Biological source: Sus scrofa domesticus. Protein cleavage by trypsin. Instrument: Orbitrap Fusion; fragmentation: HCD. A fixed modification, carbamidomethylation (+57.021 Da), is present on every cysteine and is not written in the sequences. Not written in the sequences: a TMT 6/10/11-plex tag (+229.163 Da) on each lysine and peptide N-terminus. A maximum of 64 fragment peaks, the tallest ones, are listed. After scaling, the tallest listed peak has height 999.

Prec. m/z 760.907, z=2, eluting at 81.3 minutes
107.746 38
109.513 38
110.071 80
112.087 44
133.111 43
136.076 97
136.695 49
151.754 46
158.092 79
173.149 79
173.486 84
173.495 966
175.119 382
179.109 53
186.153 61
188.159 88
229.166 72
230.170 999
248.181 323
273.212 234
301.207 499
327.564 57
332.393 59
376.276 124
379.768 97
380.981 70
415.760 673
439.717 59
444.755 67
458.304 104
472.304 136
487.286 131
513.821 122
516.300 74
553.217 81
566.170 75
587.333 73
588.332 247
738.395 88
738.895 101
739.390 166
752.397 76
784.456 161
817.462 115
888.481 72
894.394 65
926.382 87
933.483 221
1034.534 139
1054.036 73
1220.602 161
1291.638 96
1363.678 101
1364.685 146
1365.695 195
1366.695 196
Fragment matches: 112.087 [immonium R-NH3] | 158.092 [y1-NH3] | 175.119 [y1] | 230.170 [tag ion] | 273.212 [a1] | 301.207 [b1] | 487.286 [b2] | 588.332 [b3] | 752.397 [p-NH3++] | 784.456 [b5] | 933.483 [y8] | 1034.534 [y9] | 1220.602 [y10]
Call: AWTPVTCTVTR (99%)
Calculated monoisotopic mass: 1519.8020 Da; Intensity explained: 38%; Backbone bonds with an ion: 5 of 10; Neutral mass: 1519.799 Da; Stretches of unproven order: P4-V5, T6-T10